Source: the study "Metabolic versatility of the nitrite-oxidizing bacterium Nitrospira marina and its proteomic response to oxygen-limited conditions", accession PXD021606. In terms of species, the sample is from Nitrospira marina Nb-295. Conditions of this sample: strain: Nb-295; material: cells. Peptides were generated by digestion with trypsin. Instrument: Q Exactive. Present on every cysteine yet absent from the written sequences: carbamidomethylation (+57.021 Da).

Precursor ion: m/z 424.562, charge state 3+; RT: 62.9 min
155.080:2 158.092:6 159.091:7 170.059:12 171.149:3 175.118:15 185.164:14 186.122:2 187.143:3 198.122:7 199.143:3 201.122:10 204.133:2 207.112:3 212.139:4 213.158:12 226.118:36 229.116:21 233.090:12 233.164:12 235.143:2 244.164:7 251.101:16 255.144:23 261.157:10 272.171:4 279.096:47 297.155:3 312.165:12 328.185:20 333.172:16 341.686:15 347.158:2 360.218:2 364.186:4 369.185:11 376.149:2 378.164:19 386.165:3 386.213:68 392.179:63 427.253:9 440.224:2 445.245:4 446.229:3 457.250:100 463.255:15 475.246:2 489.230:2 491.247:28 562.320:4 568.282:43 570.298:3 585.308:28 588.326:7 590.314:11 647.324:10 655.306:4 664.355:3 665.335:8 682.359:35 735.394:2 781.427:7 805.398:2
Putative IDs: {"YDLVVPQAGGPR": "confident"}
PTMs: none; Calculated monoisotopic mass: 1270.6670 Da; Intensity explained: 83%; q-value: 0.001
Ion assignments: 155.08 = internal-GP | 158.09 = y1-NH3 | 171.15 = internal-VV-CO | 175.12 = y1 | 185.16 = internal-LV-CO | 198.12 = internal-PQ-CO | 199.14 = internal-VV | 201.12 = internal-DL-CO | 213.16 = internal-LV | 226.12 = internal-PQ | 229.12 = internal-DL | 251.10 = a2 | 255.14 = y2-NH3 | 272.17 = y2 | 279.10 = b2 | 297.16 = internal-PQA | 312.17 = y3-NH3 | 328.19 = internal-DLV | 333.17 = y7-NH3^2 | 341.69 = y7^2 | 364.19 = a3 | 369.19 = y4-NH3 | 386.21 = y4 | 392.18 = b3 | 427.25 = internal-DLVV | 440.22 = y5-NH3 | 457.25 = y5 | 463.26 = a4 | 491.25 = b4 | 562.32 = a5 | 568.28 = y6-NH3 | 585.31 = y6 | 590.31 = b5 | 665.34 = y7-NH3 | 682.36 = y7 | 781.43 = y8